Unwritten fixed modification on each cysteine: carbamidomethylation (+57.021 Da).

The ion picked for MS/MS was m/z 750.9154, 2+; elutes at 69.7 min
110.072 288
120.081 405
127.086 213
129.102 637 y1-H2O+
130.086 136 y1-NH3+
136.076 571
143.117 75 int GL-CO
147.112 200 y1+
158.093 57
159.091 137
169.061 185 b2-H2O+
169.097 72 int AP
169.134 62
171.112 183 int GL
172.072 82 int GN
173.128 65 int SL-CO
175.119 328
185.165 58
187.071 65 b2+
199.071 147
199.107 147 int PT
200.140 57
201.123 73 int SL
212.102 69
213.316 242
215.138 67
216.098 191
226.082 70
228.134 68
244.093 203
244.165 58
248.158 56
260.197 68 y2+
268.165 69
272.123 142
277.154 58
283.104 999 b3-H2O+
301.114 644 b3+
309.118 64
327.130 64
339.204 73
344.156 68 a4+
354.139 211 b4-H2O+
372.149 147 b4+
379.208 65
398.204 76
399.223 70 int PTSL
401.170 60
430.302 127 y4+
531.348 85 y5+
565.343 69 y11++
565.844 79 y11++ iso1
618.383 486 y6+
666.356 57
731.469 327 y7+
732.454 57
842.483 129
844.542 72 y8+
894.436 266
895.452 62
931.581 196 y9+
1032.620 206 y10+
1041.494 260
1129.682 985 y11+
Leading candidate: EGNAPTSLISTGLLK [confident]
PTMs: none
Elemental formula: C65H113N17O23
Calculated monoisotopic mass: 1499.8195 Da
Protein match: GTPase-activating Rap/Ran-GAP domain-like protein 3 (DPMN_137012, A0A9D4JEC3)
Observed mass: 1499.816 Da

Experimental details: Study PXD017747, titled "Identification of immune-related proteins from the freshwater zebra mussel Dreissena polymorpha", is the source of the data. The sample was prepared from Dreissena polymorpha. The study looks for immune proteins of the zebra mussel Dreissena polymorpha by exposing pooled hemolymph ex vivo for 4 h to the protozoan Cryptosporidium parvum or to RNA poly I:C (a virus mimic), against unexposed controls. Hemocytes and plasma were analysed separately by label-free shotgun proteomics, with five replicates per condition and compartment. Proteolysis was carried out with trypsin. The data come from Q Exactive HF.